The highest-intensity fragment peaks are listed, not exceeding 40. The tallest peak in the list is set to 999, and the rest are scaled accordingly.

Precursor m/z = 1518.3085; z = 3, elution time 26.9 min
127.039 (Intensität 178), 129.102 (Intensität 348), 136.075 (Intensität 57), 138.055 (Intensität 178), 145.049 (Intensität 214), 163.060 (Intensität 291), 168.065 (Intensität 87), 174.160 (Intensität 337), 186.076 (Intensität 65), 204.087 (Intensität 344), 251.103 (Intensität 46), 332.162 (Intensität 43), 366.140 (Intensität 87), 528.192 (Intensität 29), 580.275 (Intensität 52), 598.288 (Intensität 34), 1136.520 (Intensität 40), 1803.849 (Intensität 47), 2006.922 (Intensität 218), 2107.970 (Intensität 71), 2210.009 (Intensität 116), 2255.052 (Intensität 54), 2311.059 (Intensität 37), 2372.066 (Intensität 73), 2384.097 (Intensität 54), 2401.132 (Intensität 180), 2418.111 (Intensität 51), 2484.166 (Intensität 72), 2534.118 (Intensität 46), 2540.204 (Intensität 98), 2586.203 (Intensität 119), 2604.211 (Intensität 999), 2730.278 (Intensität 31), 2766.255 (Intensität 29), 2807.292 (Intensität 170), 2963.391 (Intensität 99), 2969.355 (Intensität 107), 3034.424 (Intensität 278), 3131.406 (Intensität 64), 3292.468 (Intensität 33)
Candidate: unidentified

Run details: Protease for the digest: trypsin.